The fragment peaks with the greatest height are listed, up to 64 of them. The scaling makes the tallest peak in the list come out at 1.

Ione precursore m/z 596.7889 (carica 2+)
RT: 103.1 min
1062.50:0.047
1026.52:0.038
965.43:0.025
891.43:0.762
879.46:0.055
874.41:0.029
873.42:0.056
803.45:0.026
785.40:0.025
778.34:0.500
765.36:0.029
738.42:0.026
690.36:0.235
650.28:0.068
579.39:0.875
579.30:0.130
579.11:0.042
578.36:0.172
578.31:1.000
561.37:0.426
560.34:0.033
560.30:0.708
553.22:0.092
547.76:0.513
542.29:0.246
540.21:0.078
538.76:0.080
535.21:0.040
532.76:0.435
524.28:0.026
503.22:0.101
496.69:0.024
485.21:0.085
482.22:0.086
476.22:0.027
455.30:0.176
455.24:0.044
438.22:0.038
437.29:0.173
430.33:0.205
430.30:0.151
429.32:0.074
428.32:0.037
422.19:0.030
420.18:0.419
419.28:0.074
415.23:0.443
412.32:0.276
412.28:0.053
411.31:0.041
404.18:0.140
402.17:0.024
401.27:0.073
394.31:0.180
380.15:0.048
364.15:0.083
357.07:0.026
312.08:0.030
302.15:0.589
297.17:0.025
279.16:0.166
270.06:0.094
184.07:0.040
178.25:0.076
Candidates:
1. EEMIFQIPW, probability 99%
Calculated monoisotopic mass: 1191.5634 Da
Mass error: -0.2 ppm
Share of listed intensity explained: 26%
Bonds covered: 5 of 8
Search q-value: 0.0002
Protein match: Interferon regulatory factor 1 (IRF1, P10914)
Organism: Homo sapiens
Observed mass: 1191.563 Da
Assignments: 302.15: y2+ | 415.23: y3+ | 485.21: b4-H2O+ | 503.22: b4+ | 650.28: b5+ | 690.36: y5+ | 778.34: b6+ | 803.45: y6+ | 873.42: b7-H2O+ | 874.41: b7-NH3+ | 891.43: b7+

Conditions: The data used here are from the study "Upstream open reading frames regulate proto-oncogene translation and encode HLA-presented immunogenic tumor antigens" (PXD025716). This one is from Homo sapiens. Recorded for this sample: material: CD34-enriched hematopoietic progenitor cells from mobilized blood; clinical group: benign (no hematological malignancy); extract: HLA class I peptides (W6/32 immunoaffinity); method: nano-LC-MS/MS, Orbitrap Fusion Lumos, CID, positive. A protease was not used on the sample before the peptides were measured. These are CID spectra.